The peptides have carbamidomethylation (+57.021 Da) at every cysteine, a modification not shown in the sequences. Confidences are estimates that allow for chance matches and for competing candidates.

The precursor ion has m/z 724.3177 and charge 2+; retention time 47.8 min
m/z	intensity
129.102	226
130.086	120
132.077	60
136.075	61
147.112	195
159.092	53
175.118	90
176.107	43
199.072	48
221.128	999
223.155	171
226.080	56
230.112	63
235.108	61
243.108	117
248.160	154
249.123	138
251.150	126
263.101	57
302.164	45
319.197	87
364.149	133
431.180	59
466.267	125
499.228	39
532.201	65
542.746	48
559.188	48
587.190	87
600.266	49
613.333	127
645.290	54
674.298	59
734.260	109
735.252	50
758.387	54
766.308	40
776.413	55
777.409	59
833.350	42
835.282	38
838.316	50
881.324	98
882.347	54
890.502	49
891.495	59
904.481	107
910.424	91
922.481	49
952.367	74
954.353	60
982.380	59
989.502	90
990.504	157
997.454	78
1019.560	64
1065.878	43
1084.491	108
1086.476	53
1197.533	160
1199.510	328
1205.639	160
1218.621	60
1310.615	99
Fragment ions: y1-H2O at 129.102, y1-NH3 at 130.086, y1 at 147.112, a2 at 221.128, int(FD-CO) at 235.108, y2 at 248.160, b2 at 249.123, int(FD) at 263.101, y3 at 319.197, b3 at 364.149, y4 at 466.267, y8++ at 499.228, y9++ at 542.746, y10++ at 600.266, y5 at 613.333, y7 at 910.424, b8 at 982.380, y8 at 997.454, y9 at 1084.491, y10 at 1199.510
Ranking:
#1 TFDSSCHFFATK	0.99
Mods: only the fixed ones
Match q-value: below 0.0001
Neutral mass: 1446.621 Da
Residues the ladder does not order: T1-F2, C6-H7

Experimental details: The material is from Homo sapiens. The protein sample was treated with trypsin for digestion. Recorded on Orbitrap Fusion Lumos.